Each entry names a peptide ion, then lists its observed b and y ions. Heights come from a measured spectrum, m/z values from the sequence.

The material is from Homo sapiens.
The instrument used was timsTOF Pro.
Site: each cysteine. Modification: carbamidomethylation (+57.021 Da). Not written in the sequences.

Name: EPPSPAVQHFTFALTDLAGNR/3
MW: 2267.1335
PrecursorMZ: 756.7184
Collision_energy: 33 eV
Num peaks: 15
324.155 272 b3
346.183 808 y3
417.220 490 y4
430.235 844 y8^2
579.277 690 b6
678.346 481 b7
746.379 490 y7
859.463 390 y8
929.484 563 y17^2
930.500 272 y9
973.000 545 y18^2
1021.526 999 y19^2
1077.569 563 y10
1178.616 490 y11
1325.685 645 y12

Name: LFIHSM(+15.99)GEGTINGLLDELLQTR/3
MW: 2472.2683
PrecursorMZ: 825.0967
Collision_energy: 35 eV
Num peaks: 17
276.167 565 y2
404.225 628 y3
517.309 364 y4
601.797 565 b11^2
630.393 446 y5
687.330 616 b13^2
743.872 616 b14^2
759.436 421 y6
800.414 999 b15^2
836.449 63 y15^2
874.463 641 y7
931.434 484 b8
987.547 446 y8
1100.631 63 y9
1157.652 421 y10
1271.695 119 y11
1316.630 509 b12

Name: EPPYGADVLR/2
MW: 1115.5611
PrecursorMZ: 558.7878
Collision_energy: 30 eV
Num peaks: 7
387.271 277 y3
502.298 376 y4
544.240 132 b5
573.336 228 y5
630.357 905 y6
793.420 575 y7
890.473 999 y8

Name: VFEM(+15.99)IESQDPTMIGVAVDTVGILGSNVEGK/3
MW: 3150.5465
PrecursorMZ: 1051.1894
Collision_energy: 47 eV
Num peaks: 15
333.177 656 y3
376.187 435 b3
432.245 709 y4
546.288 656 y5
633.320 221 y6
636.306 420 b5
690.342 839 y7
765.349 336 b6
803.426 381 y8
973.531 999 y10
980.525 84 y20^2
1072.600 458 y11
1095.466 458 b9
1173.647 381 y12
1288.674 732 y13

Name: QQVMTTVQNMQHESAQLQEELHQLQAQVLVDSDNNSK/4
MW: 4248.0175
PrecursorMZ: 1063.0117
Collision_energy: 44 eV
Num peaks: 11
257.124 58 b2
356.193 277 b3
577.258 612 y5
709.350 599 y13^2
779.317 251 y7
878.385 999 y8
977.959 503 b17^2
991.469 213 y9
1304.154 64 y23^2
1480.721 690 y26^2
1530.776 155 y14

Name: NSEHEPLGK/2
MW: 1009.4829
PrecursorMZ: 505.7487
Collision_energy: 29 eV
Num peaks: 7
414.271 941 y4
468.184 953 b4
597.226 871 b5
680.373 906 y6
694.279 581 b6
864.385 825 b8
896.447 999 y8

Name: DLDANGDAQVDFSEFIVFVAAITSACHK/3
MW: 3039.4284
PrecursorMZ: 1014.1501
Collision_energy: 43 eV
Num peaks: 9
415.182 999 b4
529.225 892 b5
586.247 456 b6
703.319 330 y6
782.421 320 y14^2
900.369 699 b9
958.477 679 y9
1021.506 834 y18^2
1135.070 417 y20^2

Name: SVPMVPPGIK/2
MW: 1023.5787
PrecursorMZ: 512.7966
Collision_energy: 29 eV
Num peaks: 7
260.197 68 y2
317.218 79 y3
414.271 187 y4
511.324 999 y5
610.392 181 y6
741.433 127 y7
838.486 246 y8

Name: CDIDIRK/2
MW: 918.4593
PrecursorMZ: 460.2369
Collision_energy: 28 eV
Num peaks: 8
276.065 471 b2
389.149 358 b3
416.298 556 y3
504.176 240 b4
531.325 999 y4
644.409 429 y5
759.436 429 y6
773.361 203 b6

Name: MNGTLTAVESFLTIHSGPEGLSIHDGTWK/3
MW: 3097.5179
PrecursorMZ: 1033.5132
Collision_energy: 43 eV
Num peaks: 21
404.160 507 b4
517.244 999 b5
618.292 599 b6
689.329 478 b7
743.347 614 y6
810.892 606 y15^2
856.431 913 y7
867.434 528 y16^2
917.440 528 b9
1078.538 871 b21^2
1091.550 585 y20^2
1156.071 757 y21^2
1178.596 649 b23^2
1205.605 557 y22^2
1241.124 628 y23^2
1242.611 663 y11
1291.648 642 y24^2
1339.664 414 y12
1348.190 571 y25^2
1396.686 328 y13
1427.224 542 y27^2